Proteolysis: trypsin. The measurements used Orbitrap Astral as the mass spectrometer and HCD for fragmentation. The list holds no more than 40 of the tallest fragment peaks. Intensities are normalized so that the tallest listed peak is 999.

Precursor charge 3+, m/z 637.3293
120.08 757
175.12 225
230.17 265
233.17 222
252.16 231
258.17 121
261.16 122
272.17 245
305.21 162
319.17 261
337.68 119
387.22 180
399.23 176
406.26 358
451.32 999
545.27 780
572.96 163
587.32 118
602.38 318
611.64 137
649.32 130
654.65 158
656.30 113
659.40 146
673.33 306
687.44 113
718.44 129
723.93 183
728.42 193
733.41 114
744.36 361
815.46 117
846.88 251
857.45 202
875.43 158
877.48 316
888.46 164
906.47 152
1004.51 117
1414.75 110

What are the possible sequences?
[TMTpro]-TPVGSC[Carbamidomethyl]FLAQPESGR
Match confidence: secure, 99%

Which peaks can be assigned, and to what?
Imm-F 120.08 | y1 175.12 | FL internal 261.16 | intact tag 305.21 | y3 319.17 | b1 406.26 | y5 545.27 | b3 602.38 | y6-17 656.30 | b4 659.40 | y6 673.33 | b5-18 728.42 | y7 744.36 | y8 857.45 | b6-18 888.46 | b6 906.47 | y9 1004.51

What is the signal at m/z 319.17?
That's y3 at m/z 319.17, in other words the last 3 residues (SGR), charge 1+.

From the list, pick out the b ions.
b1, b3, b4 and b6.

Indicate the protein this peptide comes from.
Integrin alpha-IIb (ITGA2B, P08514), residues 156 to 170.